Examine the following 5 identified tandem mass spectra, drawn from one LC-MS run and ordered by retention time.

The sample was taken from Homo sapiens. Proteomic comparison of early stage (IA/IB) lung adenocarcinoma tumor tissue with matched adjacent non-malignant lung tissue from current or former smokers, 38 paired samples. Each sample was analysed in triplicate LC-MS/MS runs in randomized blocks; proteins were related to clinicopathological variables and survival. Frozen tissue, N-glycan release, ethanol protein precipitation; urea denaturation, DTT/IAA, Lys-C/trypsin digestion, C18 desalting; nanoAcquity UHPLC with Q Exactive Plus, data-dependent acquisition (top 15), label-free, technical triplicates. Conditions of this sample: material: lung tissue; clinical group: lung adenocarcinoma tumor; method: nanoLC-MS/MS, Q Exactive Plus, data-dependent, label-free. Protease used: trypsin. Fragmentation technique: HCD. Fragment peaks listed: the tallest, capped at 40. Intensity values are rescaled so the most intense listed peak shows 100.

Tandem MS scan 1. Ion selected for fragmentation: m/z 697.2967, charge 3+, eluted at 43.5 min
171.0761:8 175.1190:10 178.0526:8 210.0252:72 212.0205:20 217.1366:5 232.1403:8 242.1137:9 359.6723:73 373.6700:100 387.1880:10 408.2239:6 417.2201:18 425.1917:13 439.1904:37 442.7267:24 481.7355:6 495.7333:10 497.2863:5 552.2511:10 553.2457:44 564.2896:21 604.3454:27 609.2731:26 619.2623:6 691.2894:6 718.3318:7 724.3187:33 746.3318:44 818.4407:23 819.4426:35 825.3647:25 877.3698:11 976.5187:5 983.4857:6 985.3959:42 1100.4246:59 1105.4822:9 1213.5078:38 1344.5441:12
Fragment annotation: 175.1190 [y(1)] | 232.1403 [y(2)] | 373.6700 [b(6)²⁺] | 417.2201 [y(4)] | 439.1904 [b(7)²⁺] | 495.7333 [b(8)²⁺] | 552.2511 [b(4)] | 553.2457 [b(9)²⁺] | 564.2896 [y(5)] | 609.2731 [b(5)] | 691.2894 [parent-H2O³⁺] | 724.3187 [y(6)] | 746.3318 [b(6)] | 825.3647 [y(7)] | 877.3698 [b(7)] | 985.3959 [y(8)] | 1100.4246 [y(9)] | 1105.4822 [b(9)] | 1213.5078 [y(10)] | 1344.5441 [y(11)]
Candidate: RHEEGHMLN(+0.98)C(+57.02)TC(+57.02)FGQGR
Posterior probability: 99%
Backbone bonds with an ion: 12 of 16; Protein's organism: Homo sapiens

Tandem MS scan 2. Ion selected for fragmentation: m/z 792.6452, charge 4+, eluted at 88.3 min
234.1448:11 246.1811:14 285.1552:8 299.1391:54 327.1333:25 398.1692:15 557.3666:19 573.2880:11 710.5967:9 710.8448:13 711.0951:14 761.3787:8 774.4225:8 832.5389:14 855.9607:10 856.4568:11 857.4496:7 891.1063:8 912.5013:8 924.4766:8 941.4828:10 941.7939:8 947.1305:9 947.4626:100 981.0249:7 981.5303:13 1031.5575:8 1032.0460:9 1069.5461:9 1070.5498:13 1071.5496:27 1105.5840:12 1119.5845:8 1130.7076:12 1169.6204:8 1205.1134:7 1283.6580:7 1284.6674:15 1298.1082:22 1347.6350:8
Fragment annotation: 234.1448 [y(2)] | 285.1552 [AVN internal] | 299.1391 [a(2)] | 327.1333 [b(2)] | 398.1692 [b(3)] | 557.3666 [y(5)] | 832.5389 [y(7)] | 947.4626 [y(25)³⁺] | 1130.7076 [y(10)] | 1205.1134 [y(21)²⁺]
Candidate: YYAVNFPMRDGIDDESYGQIFKPIISK via the M+1 peak
Posterior probability: 85%
Backbone bonds with an ion: 7 of 26; Protein's organism: Homo sapiens

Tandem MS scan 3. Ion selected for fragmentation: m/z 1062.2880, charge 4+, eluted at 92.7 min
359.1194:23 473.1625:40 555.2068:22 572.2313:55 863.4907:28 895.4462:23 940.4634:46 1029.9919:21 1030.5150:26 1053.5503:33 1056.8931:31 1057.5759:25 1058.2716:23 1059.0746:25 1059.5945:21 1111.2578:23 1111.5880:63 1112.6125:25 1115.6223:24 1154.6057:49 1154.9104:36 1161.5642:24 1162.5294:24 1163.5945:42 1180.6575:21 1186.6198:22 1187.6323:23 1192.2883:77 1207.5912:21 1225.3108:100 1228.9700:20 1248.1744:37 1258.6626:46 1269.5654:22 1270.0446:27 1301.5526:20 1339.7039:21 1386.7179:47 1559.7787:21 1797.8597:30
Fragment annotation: 359.1194 [b(3)] | 473.1625 [b(4)] | 555.2068 [b(5)-NH3] | 572.2313 [b(5)] | 863.4907 [y(15)²⁺] | 1056.8931 [y(27)³⁺] | 1059.0746 [y(18)²⁺] | 1111.2578 [y(28)³⁺] | 1111.5880 [y(28)³⁺ 13C] | 1115.6223 [y(19)²⁺] | 1192.2883 [y(30)³⁺] | 1225.3108 [y(31)³⁺] | 1248.1744 [y(21)²⁺]
Candidate: DNENVVNEYSSELEKHQLYIDETVNSNIPTNLRVLR via the M+1 peak
Posterior probability: 85%
Backbone bonds with an ion: 10 of 35; Protein's organism: Homo sapiens

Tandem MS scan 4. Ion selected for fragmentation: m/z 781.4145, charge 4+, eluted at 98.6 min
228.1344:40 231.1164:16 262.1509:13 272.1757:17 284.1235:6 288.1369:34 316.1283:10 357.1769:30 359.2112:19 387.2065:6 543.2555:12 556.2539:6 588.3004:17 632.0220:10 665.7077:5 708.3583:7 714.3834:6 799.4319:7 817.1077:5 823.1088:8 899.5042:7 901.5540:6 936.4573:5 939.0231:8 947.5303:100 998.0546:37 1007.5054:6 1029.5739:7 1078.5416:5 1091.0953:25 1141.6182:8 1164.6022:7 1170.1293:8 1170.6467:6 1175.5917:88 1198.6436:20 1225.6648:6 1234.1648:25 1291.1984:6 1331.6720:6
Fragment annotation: 228.1344 [b(2)] | 262.1509 [y(2)] | 288.1369 [TW internal] | 316.1283 [EW internal] | 357.1769 [b(3)] | 543.2555 [b(4)] | 632.0220 [y(16)³⁺] | 665.7077 [y(17)³⁺] | 799.4319 [y(21)³⁺] | 823.1088 [y(22)³⁺] | 901.5540 [y(7)] | 939.0231 [y(16)-NH3²⁺] | 947.5303 [y(16)²⁺] | 998.0546 [y(17)²⁺] | 1091.0953 [y(18)²⁺] | 1141.6182 [y(19)²⁺] | 1170.1293 [y(20)²⁺] | 1198.6436 [y(21)²⁺] | 1234.1648 [y(22)²⁺]
Candidate: NLEWIAGGTWTPSALKFAYDRLIKESR
Posterior probability: 90%
Backbone bonds with an ion: 12 of 26; Protein's organism: Homo sapiens

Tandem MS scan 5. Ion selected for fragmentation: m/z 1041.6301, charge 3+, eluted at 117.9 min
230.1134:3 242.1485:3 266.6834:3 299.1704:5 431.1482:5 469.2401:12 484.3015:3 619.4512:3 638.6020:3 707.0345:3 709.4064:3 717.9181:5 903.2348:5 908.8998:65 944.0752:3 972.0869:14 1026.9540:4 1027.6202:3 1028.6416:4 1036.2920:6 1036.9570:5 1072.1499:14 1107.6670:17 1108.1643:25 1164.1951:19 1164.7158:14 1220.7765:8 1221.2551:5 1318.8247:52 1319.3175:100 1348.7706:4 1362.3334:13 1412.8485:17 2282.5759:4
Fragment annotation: 242.1485 [GLA internal] | 299.1704 [b(3)] | 469.2401 [b(5)-H2O] | 972.0869 [y(19)²⁺] | 1028.6416 [y(20)²⁺] | 1072.1499 [y(21)²⁺] | 1107.6670 [y(22)²⁺] | 1108.1643 [y(22)²⁺ 13C] | 1164.1951 [y(23)²⁺] | 1220.7765 [y(24)²⁺] | 1318.8247 [y(26)²⁺] | 1319.3175 [y(26)²⁺ 13C] | 1362.3334 [y(27)²⁺] | 1412.8485 [y(28)²⁺]
Candidate: GIQTSPVLLASLGVGLVTLLGLAVGSYLVRR
Posterior probability: 90%
Backbone bonds with an ion: 9 of 30; Protein's organism: Homo sapiens